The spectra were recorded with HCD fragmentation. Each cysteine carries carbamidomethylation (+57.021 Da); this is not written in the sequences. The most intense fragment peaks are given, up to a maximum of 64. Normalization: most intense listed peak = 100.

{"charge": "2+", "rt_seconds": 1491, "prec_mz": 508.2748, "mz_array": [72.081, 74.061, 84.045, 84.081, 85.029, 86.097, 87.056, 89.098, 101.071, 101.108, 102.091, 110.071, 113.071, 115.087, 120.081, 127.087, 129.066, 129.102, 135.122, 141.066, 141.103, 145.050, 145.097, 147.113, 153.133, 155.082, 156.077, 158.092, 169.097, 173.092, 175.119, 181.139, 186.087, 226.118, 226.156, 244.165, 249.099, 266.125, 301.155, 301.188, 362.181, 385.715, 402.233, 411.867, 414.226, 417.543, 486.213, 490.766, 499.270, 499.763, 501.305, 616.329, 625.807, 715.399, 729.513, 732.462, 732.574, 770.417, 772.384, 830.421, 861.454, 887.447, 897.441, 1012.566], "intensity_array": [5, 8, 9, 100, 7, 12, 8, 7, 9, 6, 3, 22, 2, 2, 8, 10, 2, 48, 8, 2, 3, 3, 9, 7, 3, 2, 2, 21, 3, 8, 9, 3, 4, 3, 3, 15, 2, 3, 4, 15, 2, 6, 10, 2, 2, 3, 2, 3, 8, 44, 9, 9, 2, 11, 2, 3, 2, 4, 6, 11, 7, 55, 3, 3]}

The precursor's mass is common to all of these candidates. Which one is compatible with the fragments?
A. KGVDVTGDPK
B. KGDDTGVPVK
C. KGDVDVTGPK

(C)
Matches (b and y ions) = 6 for A, 5 for B and 11 for C.

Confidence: 99%
Ion assignments: 72.081 is Imm-V | 74.061 is Imm-T | 84.081 is Imm-K-NH3 | 101.108 is a1 | 129.102 is y1-H2O | 147.113 is y1 | 169.097 is b2-NH3 | 226.156 is y2-H2O | 244.165 is y2 | 301.155 is b3 | 301.188 is y3 | 402.233 is y4 | 499.270 is precursor-H2O(2+) | 499.763 is precursor-NH3(2+) | 501.305 is y5 | 616.329 is y6 | 715.399 is y7 | 772.384 is b8 | 830.421 is y8 | 887.447 is y9